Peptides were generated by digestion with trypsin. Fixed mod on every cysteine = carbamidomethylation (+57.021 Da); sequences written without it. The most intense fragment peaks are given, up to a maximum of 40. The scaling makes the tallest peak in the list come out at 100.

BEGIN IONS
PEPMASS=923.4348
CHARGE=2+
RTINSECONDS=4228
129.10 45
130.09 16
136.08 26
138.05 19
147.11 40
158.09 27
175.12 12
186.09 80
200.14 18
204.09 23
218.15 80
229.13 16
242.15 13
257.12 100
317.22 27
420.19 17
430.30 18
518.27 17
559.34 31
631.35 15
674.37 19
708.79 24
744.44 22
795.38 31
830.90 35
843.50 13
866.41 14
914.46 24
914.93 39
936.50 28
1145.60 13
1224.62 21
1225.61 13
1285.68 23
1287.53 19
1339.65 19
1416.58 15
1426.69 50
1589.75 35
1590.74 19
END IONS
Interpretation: NAAYSDCKYVDELVAK
Posterior probability: 99%
Modifications: only the fixed ones; Mass error: -3.5 ppm; Explained intensity: 80%; Observed mass: 1844.855 Da; Order not shown by the fragments: C7-K8, Y9-V10
Assignments:
y_1-H2O: 129.10
y_1-NH3: 130.09
Imm-Y: 136.08
y_1: 147.11
a_2: 158.09
b_2: 186.09
y_2-H2O: 200.14
y_2: 218.15
a_3: 229.13
b_3: 257.12
y_3: 317.22
b_4: 420.19
y_4: 430.30
y_5: 559.34
y_6: 674.37
b_12++: 708.79
y_13++: 795.38
y_14++: 830.90
y_15++: 866.41
prec-NH3++: 914.93
y_8: 936.50
y_10: 1224.62
b_11: 1287.53
y_11: 1339.65
b_12: 1416.58
y_12: 1426.69
y_13: 1589.75